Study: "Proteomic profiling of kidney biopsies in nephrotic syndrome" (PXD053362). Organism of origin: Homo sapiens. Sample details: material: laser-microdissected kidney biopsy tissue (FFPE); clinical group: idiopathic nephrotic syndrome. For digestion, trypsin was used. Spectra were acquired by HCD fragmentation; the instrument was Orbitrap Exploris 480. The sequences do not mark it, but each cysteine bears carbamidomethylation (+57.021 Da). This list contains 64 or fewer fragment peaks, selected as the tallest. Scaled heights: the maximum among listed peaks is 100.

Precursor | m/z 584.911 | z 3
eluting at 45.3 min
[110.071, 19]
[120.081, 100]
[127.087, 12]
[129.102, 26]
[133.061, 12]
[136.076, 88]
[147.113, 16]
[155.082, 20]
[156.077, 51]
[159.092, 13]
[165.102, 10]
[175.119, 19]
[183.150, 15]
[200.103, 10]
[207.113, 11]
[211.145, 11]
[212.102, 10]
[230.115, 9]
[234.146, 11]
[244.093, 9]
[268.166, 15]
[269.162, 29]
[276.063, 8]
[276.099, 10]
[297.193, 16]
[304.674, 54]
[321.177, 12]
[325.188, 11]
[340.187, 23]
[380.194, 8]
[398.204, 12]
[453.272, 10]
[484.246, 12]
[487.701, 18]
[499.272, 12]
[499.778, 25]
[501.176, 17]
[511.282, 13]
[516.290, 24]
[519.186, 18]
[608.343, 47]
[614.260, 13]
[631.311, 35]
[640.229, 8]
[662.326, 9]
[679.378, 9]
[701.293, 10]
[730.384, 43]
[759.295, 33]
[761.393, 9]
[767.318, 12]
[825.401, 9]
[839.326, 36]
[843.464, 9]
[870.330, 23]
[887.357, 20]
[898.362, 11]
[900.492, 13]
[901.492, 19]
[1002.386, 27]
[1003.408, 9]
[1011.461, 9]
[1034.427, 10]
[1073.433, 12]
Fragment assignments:
immonium F	120.081
y1-H2O	129.102
immonium Y	136.076
y1	147.113
y2	234.146
y3	321.177
y4	484.246
b4-H2O	501.176
b4	519.186
b5-H2O	614.260
b6-H2O	701.293
y6	759.295
y7-NH3	870.330
y7	887.357
y8	1034.427
Best match: EM[+15.9949]QNLSFQDCYSSK
ID confidence: confident, 99%
Other contenders: nothing close
PTMs: oxidation on M2 | Molecular formula: C72H109N19O28S2 | Cleavages seen: 8 of 13 | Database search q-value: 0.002 | Species: Homo sapiens | Residues the ladder does not order: E1-N4, L5-S6, D9-C10